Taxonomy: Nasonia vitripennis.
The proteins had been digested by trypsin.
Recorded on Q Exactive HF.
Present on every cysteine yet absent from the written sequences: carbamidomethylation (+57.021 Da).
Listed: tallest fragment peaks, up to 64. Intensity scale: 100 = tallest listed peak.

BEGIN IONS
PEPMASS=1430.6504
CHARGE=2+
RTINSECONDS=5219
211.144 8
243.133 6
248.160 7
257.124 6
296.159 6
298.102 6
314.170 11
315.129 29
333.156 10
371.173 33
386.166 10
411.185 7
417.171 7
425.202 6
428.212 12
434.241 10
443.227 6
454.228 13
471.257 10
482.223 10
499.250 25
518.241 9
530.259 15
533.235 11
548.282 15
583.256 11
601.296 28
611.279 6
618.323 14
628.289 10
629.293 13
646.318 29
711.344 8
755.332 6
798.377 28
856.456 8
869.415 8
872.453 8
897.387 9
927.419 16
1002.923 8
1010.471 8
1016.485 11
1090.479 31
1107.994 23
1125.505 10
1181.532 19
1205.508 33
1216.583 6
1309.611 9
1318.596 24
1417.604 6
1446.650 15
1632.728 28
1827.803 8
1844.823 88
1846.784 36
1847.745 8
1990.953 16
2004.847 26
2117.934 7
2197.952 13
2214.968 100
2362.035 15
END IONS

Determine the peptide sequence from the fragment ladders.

Precursor m/z = 1430.6504, charge = 2+, neutral mass = 2859.286 Da.

y series (read from the C-terminus; start 19.018, water plus a proton):
y2 248.160: +229.142 = a mass that would fit K + T
y3 434.241: +186.081 = W
y4 548.282: +114.041 = N
y5 711.344: +163.062 = Y
y6 798.377: +87.033 = S
y7 927.419: +129.042 = E
y8 1090.479: +163.060 = Y
y9 1205.508: +115.029 = D
y10 1318.596: +113.088 = L/I
y11 1446.650: +128.054 = Q
y12 1632.728: +186.078 = W
y14 1844.823: +212.095 = a mass that would fit D + P
y15 2004.847: +160.024 = C(+57.02)
y16 2117.934: +113.087 = L/I
y17 2214.968: +97.034 = P
y18 2362.035: +147.067 = F
Subtracting the last y ion from MH+: 498.26 = a gap, not read here

b series from the N-terminal end, starting value H+ (1.007):
b 315.129: +314.122 = a mass that would fit Q + W
b 428.212: +113.083 = L/I
b 499.250: +71.038 = A
b 646.318: +147.068 = F
b 856.456: +210.138 = a mass that would fit L/I + P
b 1016.485: +160.029 = C(+57.02)

Together the steps give <314.122>LAFPLC<212.095>WQLDYESYNW<229.142>, with each open stretch written as its mass. Read L as L or I.

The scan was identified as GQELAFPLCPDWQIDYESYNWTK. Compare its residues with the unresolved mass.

The gap of 314.122 is GQE, calculated 314.123.
The gap of 212.095 is PD, calculated 212.080.
The gap of 229.142 is TK, calculated 229.143.
Calculated mass 2859.285 Da; observed 2859.286 Da.

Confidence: 0.99
Peaks accounted for:
211.144  internal PL
243.133  internal EL
248.160  y2
296.159  internal ELA-H2O
298.102  b3-NH3
314.170  internal ELA
315.129  b3
371.173  internal PLC
411.185  b4-NH3
428.212  b4
434.241  y3
471.257  a5
482.223  b5-NH3
499.250  b5
518.241  internal FPLC
548.282  y4
583.256  internal PLCPD
618.323  a6
629.293  b6-NH3
646.318  b6
711.344  y5
755.332  internal PDWQID
798.377  y6
856.456  b8
927.419  y7
1002.923  y15^2
1016.485  b9
1090.479  y8
1107.994  y17^2
1181.532  y18^2
1205.508  y9
1318.596  y10
1446.650  y11
1632.728  y12
1844.823  y14
2004.847  y15
2117.934  y16
2197.952  y17-NH3
2214.968  y17
2362.035  y18